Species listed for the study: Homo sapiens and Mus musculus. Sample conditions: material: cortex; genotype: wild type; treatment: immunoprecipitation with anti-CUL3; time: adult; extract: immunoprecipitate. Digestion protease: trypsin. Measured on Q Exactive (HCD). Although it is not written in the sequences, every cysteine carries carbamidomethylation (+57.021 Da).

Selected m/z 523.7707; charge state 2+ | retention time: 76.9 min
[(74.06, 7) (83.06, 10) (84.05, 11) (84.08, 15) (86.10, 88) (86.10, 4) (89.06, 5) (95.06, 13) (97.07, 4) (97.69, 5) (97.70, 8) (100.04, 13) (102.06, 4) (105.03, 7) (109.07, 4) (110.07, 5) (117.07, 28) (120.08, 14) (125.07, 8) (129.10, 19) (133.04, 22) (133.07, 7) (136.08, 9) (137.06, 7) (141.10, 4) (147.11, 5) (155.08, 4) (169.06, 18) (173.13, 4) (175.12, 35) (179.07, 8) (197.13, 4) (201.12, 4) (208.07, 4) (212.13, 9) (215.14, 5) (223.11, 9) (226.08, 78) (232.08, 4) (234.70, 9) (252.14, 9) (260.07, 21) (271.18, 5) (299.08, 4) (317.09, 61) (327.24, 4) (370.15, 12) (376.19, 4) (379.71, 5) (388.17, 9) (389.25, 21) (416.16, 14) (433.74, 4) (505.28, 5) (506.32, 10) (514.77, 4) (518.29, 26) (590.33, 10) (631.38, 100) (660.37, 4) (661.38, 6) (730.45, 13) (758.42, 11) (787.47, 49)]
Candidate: [Formyl]-ACGVLETIR (confidence 90%)
Modifications: formylation on the N-terminus
Calculated mass: 1045.5226 Da
Bonds covered: 7 of 8
Observed mass: 1045.527 Da
Residues the ladder does not order: T7-I8
Peak assignments:
631.38	y5
86.10	immonium L/I
317.09	b3
787.47	y7
175.12	y1
518.29	y4
133.04	immonium C(cam)
389.25	y3
260.07	b2
416.16	b4
730.45	y6
100.04	b1
84.05	immonium E-H2O
388.17	a4
74.06	immonium T
271.18	y2-NH3
215.14	internal TI
232.08	a2
102.06	immonium E
299.08	b3-H2O
197.13	internal TI-H2O
514.77	prec-H2O^2+